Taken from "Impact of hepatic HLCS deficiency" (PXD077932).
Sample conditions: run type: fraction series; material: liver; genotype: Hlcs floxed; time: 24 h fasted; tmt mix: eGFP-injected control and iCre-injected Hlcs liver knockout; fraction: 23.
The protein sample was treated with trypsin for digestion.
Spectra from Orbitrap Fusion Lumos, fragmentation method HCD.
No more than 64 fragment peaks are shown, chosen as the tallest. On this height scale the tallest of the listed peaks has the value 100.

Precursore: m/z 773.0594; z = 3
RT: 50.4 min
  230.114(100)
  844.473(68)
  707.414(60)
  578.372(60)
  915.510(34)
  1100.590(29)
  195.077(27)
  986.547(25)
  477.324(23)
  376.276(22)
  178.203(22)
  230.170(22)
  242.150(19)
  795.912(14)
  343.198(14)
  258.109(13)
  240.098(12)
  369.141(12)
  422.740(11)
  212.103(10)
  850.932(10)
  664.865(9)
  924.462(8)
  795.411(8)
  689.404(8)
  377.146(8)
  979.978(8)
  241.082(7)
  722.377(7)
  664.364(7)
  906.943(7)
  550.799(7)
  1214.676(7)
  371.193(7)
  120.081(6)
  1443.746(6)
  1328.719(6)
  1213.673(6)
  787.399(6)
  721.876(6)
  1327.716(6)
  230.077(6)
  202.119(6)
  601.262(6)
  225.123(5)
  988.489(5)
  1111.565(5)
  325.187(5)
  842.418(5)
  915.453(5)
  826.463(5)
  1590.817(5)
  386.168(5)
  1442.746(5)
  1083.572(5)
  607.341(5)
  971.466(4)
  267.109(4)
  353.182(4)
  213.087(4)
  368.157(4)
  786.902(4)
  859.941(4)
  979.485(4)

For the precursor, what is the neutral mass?
Multiplying (m/z − 1.00728) by 3 gives a neutral mass of 2316.156 Da.

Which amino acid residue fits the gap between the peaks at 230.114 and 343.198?
For a gap of 113.084, the match is leucine or isoleucine (L/I), with residue mass 113.084.

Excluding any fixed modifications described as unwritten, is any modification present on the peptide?
Yes. To be listed: a TMT 6/10/11-plex tag on K18.

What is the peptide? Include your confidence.
TQLQEQFDNLNAAHETTK[TMT6plex]
Assignment confidence: confident, 99%

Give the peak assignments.
376.28 y(1)
477.32 y(2)
578.37 y(3)
707.41 y(4)
844.47 y(5)
422.74 y(5)(2+)
915.51 y(6)
986.55 y(7)
1100.59 y(8)
550.80 y(8)(2+)
1213.67 y(9)
607.34 y(9)(2+)
1327.72 y(10)
664.36 y(10)(2+)
1442.75 y(11)
721.88 y(11)(2+)
795.41 y(12)(2+)
230.11 b(2)
343.20 b(3)
689.40 y(4)-H2O
826.46 y(5)-H2O
1083.57 y(8)-NH3
786.90 y(12)-NH3(2+)
850.93 y(13)-NH3(2+)
915.45 y(14)-NH3(2+)
979.49 y(15)-NH3(2+)
212.10 b(2)-H2O
213.09 b(2)-NH3
325.19 b(3)-H2O
202.12 a(2)
230.08 internal-DN
240.10 internal-QE-H2O
242.15 internal-QL
258.11 internal-QE
267.11 internal-HE
353.18 internal-LQE-H2O
368.16 internal-HET
371.19 internal-LQE
377.15 internal-FDN
386.17 internal-QEQ
120.08 F immonium
230.17 cleaved tag
664.87 y(10)(2+) iso1
722.38 y(11)(2+) iso1
787.40 y(12)-NH3(2+) iso1
795.91 y(12)(2+) iso1
979.98 y(15)-NH3(2+) iso1
1214.68 y(9) iso1
1328.72 y(10) iso1
1443.75 y(11) iso1

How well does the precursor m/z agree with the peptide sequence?
Theoretical m/z 773.0589; mass error +0.6 ppm.

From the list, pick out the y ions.
y1, y2, y3, y4, y5, y6, y7, y8, y9, y10, y11 and y12.

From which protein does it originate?
Microtubule-associated tumor suppressor 1 homolog (Mtus1, Q5HZI1), residues 971 to 988.